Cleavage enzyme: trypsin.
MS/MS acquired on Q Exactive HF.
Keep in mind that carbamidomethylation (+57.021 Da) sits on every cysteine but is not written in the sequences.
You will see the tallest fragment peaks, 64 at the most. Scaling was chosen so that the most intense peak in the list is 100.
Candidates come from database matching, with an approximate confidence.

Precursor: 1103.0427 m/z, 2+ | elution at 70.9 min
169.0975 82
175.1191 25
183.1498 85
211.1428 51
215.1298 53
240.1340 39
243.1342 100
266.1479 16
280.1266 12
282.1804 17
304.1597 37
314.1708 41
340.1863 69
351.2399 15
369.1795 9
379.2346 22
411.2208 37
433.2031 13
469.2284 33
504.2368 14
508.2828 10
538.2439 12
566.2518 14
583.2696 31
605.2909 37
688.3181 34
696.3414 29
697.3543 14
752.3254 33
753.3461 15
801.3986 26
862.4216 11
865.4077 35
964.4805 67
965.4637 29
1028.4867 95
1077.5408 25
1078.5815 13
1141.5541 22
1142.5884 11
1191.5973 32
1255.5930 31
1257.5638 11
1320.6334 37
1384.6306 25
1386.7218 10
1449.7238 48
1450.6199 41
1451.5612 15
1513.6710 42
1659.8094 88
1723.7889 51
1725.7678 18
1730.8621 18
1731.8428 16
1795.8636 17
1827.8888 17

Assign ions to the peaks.
| m/z | ion |
|---|---|
| 175.1191 | y1 +R |
| 304.1597 | y2 +E |
| 433.2031 | y3 +E |
| 504.2368 | y4 +A |
| 605.2909 | y5 +T |
| 752.3254 | y6 +M(ox) |
| 865.4077 | y7 +I |
| 1028.4867 | y8 +Y |
| 1141.5541 | y9 +I |
| 1255.5930 | y10 +N |
| 1384.6306 | y11 +E |
| 1513.6710 | y12 +E |
| 1723.7889 | y14 +PI |
| 862.4216 | y14++ |
| 243.1342 | b2 +IE |
| 314.1708 | b3 +A |
| 411.2208 | b4 +P |
| 1191.5973 | y10-CH4SO |
| 1320.6334 | y11-CH4SO |
| 1659.8094 | y14-CH4SO |
| 1730.8621 | y15-CH4SO |
| 240.1340 | int APA |
| 266.1479 | int PAP |
| 282.1804 | int API |
| 340.1863 | int PIE |
| 369.1795 | int EAPA |
| 379.2346 | int PAPI |
| 469.2284 | int PIEE |
| 583.2696 | int PIEEN |

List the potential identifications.
IEAPAPIEENIYIM(ox)TAEER
ID confidence: high

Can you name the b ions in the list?
b2, b3 and b4.

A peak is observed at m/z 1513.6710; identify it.
The peak at m/z 1513.6710 comes from y12, that is, the last 12 residues (EENIYIMTAEER), charge 1+.